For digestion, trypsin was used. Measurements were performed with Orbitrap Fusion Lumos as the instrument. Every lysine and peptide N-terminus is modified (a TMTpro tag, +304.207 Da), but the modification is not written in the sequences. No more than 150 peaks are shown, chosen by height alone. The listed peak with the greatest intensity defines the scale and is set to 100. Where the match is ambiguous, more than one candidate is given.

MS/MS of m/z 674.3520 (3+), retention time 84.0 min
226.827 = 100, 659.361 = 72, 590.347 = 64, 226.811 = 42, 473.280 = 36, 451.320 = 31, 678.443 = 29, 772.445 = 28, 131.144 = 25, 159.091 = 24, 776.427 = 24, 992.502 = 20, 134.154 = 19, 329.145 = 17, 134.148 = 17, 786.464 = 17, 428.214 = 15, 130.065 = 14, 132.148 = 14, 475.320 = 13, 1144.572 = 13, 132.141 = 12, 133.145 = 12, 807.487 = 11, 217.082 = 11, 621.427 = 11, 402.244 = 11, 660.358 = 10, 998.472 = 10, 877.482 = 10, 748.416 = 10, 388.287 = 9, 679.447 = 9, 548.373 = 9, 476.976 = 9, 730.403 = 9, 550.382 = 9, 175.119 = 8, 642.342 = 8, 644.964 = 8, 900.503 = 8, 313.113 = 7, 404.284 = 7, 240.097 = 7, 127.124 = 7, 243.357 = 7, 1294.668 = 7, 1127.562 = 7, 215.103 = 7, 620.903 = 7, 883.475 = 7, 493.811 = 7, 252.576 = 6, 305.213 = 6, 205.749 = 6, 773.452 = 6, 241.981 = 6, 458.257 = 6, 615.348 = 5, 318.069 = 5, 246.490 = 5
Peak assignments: 127.12 = reporter; 131.14 = reporter; 132.14 = reporter; 132.15 = reporter; 133.15 = reporter; 134.15 = reporter; 134.15 = reporter; 159.09 = W immonium; 175.12 = y1; 217.08 = int(TD); 305.21 = intact tag; 402.24 = y3; 404.28 = b1; 473.28 = y4; 475.32 = b2; 590.35 = b3; 642.34 = y5-NH3; 659.36 = y5; 660.36 = y5 isotope; 772.45 = y6; 773.45 = y6 isotope; 776.43 = b4; 877.48 = b5; 883.48 = y7-NH3; 900.50 = y7; 992.50 = b6; 1144.57 = y9
Candidates, best first: {"VADWTDEQIWALNR": 0.99}
Modifications: only the fixed ones
Error: +0.1 ppm
Bond coverage: 12 of 13
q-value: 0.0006
Precursor neutral mass: 2020.034 Da
Stretches of unproven order: L12-N13